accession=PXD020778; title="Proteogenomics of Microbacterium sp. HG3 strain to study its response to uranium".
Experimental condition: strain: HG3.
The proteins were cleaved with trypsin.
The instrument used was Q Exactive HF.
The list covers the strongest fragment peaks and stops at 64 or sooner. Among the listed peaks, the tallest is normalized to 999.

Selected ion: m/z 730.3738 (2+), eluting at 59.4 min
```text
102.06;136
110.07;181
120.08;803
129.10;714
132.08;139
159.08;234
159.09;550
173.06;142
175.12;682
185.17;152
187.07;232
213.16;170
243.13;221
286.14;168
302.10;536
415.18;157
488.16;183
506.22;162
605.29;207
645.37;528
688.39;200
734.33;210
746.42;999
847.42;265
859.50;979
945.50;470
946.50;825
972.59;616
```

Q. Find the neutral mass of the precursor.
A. 1458.733 Da, i.e. (m/z − 1.00728) × 2.

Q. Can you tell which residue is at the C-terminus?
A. Arginine (R)

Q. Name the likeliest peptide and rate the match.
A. DADGELLTGAQTIR
Confidence: 0.99

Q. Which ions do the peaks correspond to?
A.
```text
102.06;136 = immonium E
110.07;181 = ?
120.08;803 = ?
129.10;714 = ?
132.08;139 = ?
159.08;234 = a2
159.09;550 = ?
173.06;142 = int(DG)
175.12;682 = y1
185.17;152 = ?
187.07;232 = b2
213.16;170 = ?
243.13;221 = int(EL)
286.14;168 = ?
302.10;536 = b3
415.18;157 = int(DGEL)
488.16;183 = b5
506.22;162 = ?
605.29;207 = ?
645.37;528 = y6
688.39;200 = ?
734.33;210 = ?
746.42;999 = y7
847.42;265 = ?
859.50;979 = y8
945.50;470 = ?
946.50;825 = ?
972.59;616 = y9
```

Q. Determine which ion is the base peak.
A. m/z: 746.42 | Ion: y7 | Description: the last 7 residues (TGAQTIR), charge 1+

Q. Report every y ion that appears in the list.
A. y1, y6, y7, y8 and y9.